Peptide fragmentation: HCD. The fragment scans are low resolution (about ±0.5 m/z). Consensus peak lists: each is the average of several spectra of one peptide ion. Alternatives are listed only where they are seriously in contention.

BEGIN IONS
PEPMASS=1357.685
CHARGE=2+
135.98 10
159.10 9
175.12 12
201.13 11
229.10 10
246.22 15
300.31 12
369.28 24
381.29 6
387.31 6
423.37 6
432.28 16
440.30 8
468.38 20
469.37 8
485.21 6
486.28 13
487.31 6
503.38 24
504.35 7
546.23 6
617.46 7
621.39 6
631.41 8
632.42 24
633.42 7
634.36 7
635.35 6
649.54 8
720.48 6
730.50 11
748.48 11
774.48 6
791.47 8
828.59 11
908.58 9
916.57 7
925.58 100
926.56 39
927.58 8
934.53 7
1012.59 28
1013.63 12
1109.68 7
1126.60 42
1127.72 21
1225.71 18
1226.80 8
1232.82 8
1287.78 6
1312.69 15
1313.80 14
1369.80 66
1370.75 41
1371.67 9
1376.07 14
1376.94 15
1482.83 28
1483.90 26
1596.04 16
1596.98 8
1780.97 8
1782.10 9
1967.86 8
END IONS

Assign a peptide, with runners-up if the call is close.
DLASVYVDAGQLLGSVNSPPVEAGEAR [firm, 99%]

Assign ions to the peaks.
175.12 y1; 246.22 y2; 432.28 y4; 503.38 y5; 632.42 y6; 828.59 y8; 925.58 y9; 1012.59 y10; 1126.60 y11; 1225.71 y12; 1312.69 y13; 1369.80 y14; 1482.83 y15; 1596.04 y16; 1780.97 y18; 229.10 b2; 300.31 b3; 387.31 b4; 649.54 b6; 748.48 b7; 934.53 b9; 1232.82 b12; 485.21 y5-H2O; 908.58 y9-NH3; 1109.68 y11-NH3; 369.28 b4-H2O; 468.38 b5-H2O; 631.41 b6-H2O; 730.50 b7-H2O; 916.57 b9-H2O; 201.13 a2; 621.39 a6; 720.48 a7; 486.28 b5 or y5-NH3; 469.37 b5-H2O iso1; 504.35 y5 iso1; 633.42 y6 iso1; 926.56 y9 iso1; 1013.63 y10 iso1; 1127.72 y11 iso1; 1226.80 y12 iso1; 1313.80 y13 iso1; 1370.75 y14 iso1; 1483.90 y15 iso1; 1596.98 y16 iso1; 1782.10 y18 iso1

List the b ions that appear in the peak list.
b2, b3, b4, b6, b7, b9 and b12.

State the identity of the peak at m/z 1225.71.
m/z 1225.71 corresponds to y12, i.e. the last 12 residues (VNSPPVEAGEAR), charge 1+.

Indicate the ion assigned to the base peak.
At m/z 925.58 the ion is y9, which denotes the last 9 residues (PPVEAGEAR), charge 1+.

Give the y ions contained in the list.
y1, y2, y4, y5, y6, y8, y9, y10, y11, y12, y13, y14, y15, y16 and y18.